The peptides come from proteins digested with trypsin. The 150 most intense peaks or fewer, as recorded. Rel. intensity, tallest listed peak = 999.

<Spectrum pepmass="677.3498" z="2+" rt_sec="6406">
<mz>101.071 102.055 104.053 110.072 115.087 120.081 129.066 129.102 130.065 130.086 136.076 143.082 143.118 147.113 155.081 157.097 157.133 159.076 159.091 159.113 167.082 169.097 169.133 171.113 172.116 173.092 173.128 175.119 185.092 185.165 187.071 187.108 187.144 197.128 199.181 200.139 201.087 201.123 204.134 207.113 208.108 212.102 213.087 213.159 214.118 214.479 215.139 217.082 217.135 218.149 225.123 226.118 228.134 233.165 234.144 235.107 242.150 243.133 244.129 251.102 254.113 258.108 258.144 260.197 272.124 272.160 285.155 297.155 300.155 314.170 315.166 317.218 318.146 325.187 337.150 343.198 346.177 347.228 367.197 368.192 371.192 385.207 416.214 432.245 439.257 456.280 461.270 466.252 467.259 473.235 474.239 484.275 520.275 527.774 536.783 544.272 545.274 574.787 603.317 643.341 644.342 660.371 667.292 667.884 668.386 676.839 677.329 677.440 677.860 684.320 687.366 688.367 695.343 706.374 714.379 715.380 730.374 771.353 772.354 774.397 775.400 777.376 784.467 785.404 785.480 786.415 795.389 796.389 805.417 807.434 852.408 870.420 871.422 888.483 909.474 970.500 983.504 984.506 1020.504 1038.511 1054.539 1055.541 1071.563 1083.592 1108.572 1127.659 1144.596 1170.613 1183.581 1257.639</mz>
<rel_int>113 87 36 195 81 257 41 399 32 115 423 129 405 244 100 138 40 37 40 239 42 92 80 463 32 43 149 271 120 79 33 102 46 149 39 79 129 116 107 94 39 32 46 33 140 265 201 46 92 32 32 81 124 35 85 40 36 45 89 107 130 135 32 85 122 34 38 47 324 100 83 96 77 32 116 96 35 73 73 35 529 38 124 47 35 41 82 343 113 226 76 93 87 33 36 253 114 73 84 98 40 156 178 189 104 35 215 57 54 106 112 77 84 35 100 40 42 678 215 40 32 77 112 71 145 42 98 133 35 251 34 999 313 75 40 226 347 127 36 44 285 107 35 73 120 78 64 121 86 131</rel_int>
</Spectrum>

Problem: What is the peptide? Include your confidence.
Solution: GLEAIVSW(+31.99)PGHR
Confidence: 90%

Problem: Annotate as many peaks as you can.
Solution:
y1	175.119
y4	466.252
y5	684.320
y6	771.353
y7	870.420
y8	983.504
y9	1054.539
y9^2	527.774
y10	1183.581
b2	171.113
b3	300.155
b4	371.192
b5	484.275
y5-NH3	667.292
y7-H2O	852.408
a2	143.118
a3	272.160
a4	343.198
a5	456.280
LEA internal	314.170
Imm-E	102.055
Imm-H	110.072
Imm-W	159.091
b2 isotope	172.116
y4 isotope	467.259
y6 isotope	772.354
y7 isotope	871.422
y8 isotope	984.506
y9 isotope	1055.541

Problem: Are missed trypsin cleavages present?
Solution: Missed cleavages: none.

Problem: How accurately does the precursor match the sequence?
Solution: The m/z calculates to 677.3491, so the error is +1.0 ppm.

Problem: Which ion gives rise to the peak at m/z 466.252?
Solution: The ion observed at m/z 466.252 is y4. It represents the last 4 residues (PGHR), charge 1+.

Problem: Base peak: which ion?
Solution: Identity of m/z 870.420: y7 - the last 7 residues (VSWPGHR), charge 1+.